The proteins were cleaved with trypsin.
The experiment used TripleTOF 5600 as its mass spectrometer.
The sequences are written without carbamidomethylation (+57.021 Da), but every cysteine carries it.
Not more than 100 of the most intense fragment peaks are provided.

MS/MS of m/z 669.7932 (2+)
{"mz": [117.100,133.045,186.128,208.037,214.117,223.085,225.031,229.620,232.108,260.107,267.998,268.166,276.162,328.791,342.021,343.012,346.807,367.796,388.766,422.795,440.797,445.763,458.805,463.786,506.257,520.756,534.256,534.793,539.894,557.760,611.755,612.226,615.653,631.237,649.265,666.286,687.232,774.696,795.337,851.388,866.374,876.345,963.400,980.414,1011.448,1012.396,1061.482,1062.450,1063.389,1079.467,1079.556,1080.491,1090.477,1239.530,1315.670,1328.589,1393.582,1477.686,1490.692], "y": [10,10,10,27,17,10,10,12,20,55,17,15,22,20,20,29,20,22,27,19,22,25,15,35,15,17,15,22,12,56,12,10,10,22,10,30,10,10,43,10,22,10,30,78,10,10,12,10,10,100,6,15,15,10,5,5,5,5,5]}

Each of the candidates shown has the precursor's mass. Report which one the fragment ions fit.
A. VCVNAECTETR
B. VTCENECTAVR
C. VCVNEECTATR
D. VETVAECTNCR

A, which is VCVNAECTETR.

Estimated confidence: firm
Annotated peaks: 214.12 is VN internal | 232.11 is a_2 | 260.11 is b_2 | 276.16 is y_2 | 506.26 is y_4 | 611.76 is y_10-NH3++ | 649.27 is y_5-NH3 | 666.29 is y_5 | 795.34 is y_6 | 866.37 is y_7 | 963.40 is y_8-NH3 | 980.41 is y_8 | 1061.48 is y_9-H2O | 1062.45 is y_9-NH3 | 1079.47 is y_9 | 1239.53 is y_10